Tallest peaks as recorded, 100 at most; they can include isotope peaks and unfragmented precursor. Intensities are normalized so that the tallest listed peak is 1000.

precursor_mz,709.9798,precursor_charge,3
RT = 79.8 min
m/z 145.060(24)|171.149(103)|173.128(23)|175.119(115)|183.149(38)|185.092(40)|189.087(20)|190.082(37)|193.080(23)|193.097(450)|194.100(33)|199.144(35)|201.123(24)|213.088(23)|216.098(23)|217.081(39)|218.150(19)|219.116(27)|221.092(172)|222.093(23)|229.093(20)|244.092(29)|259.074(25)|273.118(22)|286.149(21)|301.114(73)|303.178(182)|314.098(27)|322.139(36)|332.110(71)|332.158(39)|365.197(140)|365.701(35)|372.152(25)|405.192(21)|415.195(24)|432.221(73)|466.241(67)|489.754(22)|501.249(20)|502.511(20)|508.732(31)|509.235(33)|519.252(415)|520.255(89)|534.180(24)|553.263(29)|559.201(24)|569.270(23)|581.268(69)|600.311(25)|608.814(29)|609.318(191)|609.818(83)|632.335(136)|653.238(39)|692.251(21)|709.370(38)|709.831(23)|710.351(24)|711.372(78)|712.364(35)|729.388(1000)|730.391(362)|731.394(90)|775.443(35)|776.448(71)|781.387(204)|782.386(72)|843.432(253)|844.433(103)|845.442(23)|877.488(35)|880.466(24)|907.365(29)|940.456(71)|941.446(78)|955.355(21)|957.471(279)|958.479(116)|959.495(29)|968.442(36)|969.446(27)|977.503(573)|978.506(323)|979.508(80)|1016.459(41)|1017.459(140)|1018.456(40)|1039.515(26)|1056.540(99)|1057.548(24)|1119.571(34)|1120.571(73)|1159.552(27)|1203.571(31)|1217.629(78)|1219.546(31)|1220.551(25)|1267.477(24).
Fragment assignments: 175.119 = y1 +R | 303.178 = y2 +Q | 432.221 = y3 +E | 519.252 = y4 +S | 632.335 = y5 +L | 729.388 = y6 +P | 365.197 = y6^2 | 843.432 = y7 +N | 957.471 = y8 +N | 1056.540 = y9 +V | 1203.571 = y10 +M[Oxidation] | 221.092 = b2 +GY | 322.139 = b3 +T | 653.238 = b6 +DDT | 286.149 = y2-NH3 | 415.195 = y3-NH3 | 712.364 = y6-NH3 | 940.456 = y8-NH3 | 1039.515 = y9-NH3 | 534.180 = b5-H2O | 692.251 = b7-H2O | 1267.477 = b12-H2O | 193.097 = a2 | 145.060 = int(GS) | 173.128 = int(LS-CO) | 189.087 = int(TD-CO) | 201.123 = int(LS) | 216.098 = int(SQ) | 217.081 = int(TD) | 229.093 = int(NN) | 273.118 = int(GSQ) | 314.098 = int(TDD-H2O) | 332.110 = int(TDD) | 194.100 = a2 13C | 365.701 = y6^2 13C | 520.255 = y4 13C | 730.391 = y6 13C | 731.394 = y6 13C2 | 844.433 = y7 13C | 845.442 = y7 13C2 | 958.479 = y8 13C | 1057.548 = y9 13C
Putative peptide: GYTDDTGSQM[Oxidation]VNNPLSEQR (prob. 99%)
Modified residues: oxidation on M10
Formula: C85H134N26O36S
Mass error: +0.0 ppm
Cleavages seen: 13 of 18
Source protein: Putative outer membrane protein (yiaD, Q6MJK7)
Location: 138-156
Observed mass: 2126.918 Da

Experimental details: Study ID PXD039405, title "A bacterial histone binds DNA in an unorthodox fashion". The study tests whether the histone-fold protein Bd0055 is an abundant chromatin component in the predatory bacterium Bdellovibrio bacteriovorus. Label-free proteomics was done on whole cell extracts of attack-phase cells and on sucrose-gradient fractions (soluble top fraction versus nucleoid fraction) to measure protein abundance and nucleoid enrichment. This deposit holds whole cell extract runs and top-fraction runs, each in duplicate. Protease used: trypsin. Fragmentation: HCD.